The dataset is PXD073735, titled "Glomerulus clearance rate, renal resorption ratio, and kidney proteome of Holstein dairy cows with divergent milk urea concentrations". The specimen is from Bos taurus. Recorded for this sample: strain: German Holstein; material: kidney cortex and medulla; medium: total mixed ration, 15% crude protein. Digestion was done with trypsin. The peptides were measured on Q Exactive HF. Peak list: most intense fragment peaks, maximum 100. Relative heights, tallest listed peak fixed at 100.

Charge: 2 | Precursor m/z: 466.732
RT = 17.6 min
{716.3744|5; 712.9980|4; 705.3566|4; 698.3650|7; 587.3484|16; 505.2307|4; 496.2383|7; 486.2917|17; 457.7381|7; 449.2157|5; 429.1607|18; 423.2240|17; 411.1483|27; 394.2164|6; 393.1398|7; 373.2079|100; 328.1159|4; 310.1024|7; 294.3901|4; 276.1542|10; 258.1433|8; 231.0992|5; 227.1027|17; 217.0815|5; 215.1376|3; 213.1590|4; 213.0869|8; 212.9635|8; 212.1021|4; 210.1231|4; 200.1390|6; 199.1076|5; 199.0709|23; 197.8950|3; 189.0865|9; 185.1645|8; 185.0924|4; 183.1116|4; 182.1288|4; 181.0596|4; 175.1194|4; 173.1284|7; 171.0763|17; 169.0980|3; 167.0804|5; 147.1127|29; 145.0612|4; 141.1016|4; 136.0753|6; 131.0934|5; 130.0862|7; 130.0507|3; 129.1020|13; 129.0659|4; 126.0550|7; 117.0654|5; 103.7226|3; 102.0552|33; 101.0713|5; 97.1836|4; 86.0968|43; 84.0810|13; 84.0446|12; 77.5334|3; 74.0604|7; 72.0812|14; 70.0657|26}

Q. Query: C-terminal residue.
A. Lysine (K)

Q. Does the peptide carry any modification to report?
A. No, nothing to report.

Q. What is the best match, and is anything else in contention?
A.
* ESETLPEK [99%]

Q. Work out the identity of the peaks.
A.
70.0657 → Imm-P
74.0604 → Imm-T
84.0446 → Imm-E-H2O
84.0810 → Imm-K-NH3
86.0968 → Imm-L/I
102.0552 → a1
129.1020 → y1-H2O
130.0862 → y1-NH3
147.1127 → y1
189.0865 → a2
199.0709 → b2-H2O
199.1076 → int(PE-CO)
213.0869 → int(ET-H2O)
215.1376 → int(TL)
217.0815 → b2
227.1027 → int(PE)
231.0992 → int(ET)
258.1433 → y2-H2O
276.1542 → y2
328.1159 → b3-H2O
373.2079 → y3
429.1607 → b4-H2O
486.2917 → y4
698.3650 → y6-H2O

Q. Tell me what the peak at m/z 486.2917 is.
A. m/z 486.2917 represents y4, namely the last 4 residues (LPEK), charge 1+.

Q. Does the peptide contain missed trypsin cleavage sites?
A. None present.

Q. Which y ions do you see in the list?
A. y1, y2, y3 and y4.